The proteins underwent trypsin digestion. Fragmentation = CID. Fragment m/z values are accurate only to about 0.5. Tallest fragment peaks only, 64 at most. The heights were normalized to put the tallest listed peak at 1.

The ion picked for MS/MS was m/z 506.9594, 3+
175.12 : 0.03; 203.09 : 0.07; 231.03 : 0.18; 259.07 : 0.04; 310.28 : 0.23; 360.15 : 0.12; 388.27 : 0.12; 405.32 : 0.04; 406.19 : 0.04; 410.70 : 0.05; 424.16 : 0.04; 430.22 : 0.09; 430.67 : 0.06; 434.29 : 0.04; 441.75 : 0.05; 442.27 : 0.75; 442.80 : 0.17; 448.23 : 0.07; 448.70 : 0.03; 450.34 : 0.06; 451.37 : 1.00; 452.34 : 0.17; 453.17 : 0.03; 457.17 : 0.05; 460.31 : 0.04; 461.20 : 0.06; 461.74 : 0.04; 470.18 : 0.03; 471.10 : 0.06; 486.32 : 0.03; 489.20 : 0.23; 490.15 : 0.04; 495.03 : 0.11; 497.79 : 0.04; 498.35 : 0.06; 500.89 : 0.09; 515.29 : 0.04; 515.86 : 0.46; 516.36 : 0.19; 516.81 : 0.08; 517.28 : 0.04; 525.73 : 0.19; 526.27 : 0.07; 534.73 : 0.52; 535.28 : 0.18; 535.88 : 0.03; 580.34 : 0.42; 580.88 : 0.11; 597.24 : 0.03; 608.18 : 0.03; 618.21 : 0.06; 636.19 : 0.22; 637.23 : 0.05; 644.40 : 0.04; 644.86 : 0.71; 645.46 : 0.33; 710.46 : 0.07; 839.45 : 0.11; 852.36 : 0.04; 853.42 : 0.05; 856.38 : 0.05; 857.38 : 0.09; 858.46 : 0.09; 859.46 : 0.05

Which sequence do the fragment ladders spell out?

The neutral mass calculated from the precursor m/z 506.9594 and charge 3+ is 1517.856 Da.

b ladder as read from the N-terminus, with a proton (1.007) as the base:
b2 231.03: +230.02 = perhaps D + D, or E + T, or M + V (order unknown)
b3 360.15: +129.12 = E
b4 489.20: +129.05 = E
b5 636.19: +146.99 = F
The whole peptide (MH+ - H2O) lies 864.66 above the last b ion, matching a gap consistent with K(+304.21) + K(+304.21)

Putting the steps together: [gap 230.02]EEF[gap 864.66]. This is not a full sequence.

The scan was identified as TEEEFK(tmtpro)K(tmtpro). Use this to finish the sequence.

230.02 = TE (calculated 230.090)
864.66 = K(tmtpro)K(tmtpro) (calculated 864.604)
Whole peptide: calculated 1517.859 Da, measured 1517.856.

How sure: 99%
Marked peaks:
* 451.37 = y1
* 442.27 = y2²⁺
* 515.86 = y3²⁺
* 580.34 = y4²⁺
* 644.86 = y5²⁺
* 231.03 = b2
* 360.15 = b3
* 489.20 = b4
* 636.19 = b5
* 534.73 = b6²⁺
* 434.29 = y1-NH3
* 618.21 = b5-H2O
* 525.73 = b6-H2O²⁺
* 203.09 = a2
* 452.34 = y1 isotope
* 490.15 = b4 isotope
* 637.23 = b5 isotope